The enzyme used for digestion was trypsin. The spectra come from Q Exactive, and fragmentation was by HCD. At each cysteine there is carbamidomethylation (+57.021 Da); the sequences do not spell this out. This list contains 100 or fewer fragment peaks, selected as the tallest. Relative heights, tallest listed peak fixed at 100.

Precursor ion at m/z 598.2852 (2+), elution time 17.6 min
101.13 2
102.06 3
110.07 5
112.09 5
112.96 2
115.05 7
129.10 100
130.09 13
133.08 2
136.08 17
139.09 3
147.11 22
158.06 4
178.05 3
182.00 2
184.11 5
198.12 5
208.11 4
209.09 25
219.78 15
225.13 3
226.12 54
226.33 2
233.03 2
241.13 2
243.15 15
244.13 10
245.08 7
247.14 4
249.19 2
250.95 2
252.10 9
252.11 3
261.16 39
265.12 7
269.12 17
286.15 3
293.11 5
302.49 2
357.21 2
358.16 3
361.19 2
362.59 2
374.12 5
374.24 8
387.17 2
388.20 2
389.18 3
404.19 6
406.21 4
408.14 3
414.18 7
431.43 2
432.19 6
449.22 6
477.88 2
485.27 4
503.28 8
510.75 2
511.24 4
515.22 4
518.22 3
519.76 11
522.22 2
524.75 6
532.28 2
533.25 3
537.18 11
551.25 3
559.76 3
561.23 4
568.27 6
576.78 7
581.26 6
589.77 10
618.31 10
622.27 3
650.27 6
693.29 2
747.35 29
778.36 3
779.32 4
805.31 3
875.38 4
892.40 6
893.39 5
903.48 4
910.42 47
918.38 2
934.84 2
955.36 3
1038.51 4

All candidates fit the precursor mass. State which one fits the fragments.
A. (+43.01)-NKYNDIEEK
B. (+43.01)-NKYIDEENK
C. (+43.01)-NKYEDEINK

C fits best. Matching b and y ions: 8 for A, 9 for B and 12 for C.

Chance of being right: 0.90
Ions assigned:
ion	m/z
immonium E	102.06
y1-H2O	129.10
y1-NH3	130.09
immonium Y	136.08
y1	147.11
b1	158.06
y2-H2O	243.15
y2-NH3	244.13
int ED	245.08
y2	261.16
int YE-CO	265.12
b2-NH3	269.12
b2	286.15
int YE	293.11
y3-NH3	357.21
int DEI	358.16
int EDE	374.12
y3	374.24
int YED	408.14
b3-NH3	432.19
b3	449.22
y4-H2O	485.27
y4	503.28
y8-H2O^2+	510.75
y8-NH3^2+	511.24
y8^2+	519.76
int YEDE	537.18
b4-NH3	561.23
precursor-NH3^2+	589.77
y5	618.31
y6	747.35
b6-NH3	805.31
y7-H2O	892.40
y7-NH3	893.39
y7	910.42
b7-NH3	918.38
y8	1038.51